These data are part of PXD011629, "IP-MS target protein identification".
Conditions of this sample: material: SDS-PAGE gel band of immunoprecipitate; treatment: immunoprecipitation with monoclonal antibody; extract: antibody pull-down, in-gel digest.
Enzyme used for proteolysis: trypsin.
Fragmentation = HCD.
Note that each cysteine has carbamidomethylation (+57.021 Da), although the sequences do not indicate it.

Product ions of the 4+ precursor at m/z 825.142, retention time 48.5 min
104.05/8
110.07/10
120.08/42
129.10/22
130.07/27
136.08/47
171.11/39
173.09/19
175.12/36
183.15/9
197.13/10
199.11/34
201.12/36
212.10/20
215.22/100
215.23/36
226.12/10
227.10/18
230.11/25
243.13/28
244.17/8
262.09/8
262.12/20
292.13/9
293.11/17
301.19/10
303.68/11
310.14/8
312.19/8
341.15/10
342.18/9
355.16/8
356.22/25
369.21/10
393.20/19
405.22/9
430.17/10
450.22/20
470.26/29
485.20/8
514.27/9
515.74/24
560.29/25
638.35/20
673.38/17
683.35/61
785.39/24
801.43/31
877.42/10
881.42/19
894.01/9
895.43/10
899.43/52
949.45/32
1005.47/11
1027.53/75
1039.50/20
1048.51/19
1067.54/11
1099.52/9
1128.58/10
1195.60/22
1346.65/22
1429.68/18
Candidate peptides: {"TPIGTPAM(ox)NMATPTPGHIM(ox)SMTPEQLQAWR": "tentative", "TPLGTPAM(ox)NMATPTPGHLM(ox)SMTPEQLQAWR": "tentative"}
The sequence fits with Ile and with Leu.
Labelled peaks (first sequence): 104.05 is imm M, 110.07 is imm H, 171.11 is a2, 175.12 is y1, 199.11 is b2, 312.19 is b3, 355.16 is internal PEQ, 369.21 is b4, 405.22 is internal PGHI, 430.17 is internal PAM(ox)N, 470.26 is b5, 514.27 is y8++, 560.29 is y4, 638.35 is b7, 673.38 is y5, 785.39 is b8, 801.43 is y6, 881.42 is b9-H2O, 899.43 is b9, 949.45 is y16++, 1027.53 is y8, 1039.50 is y18-H2O++, 1048.51 is y18++, 1128.58 is y9, 1346.65 is y11, 1429.68 is y12-CH4SO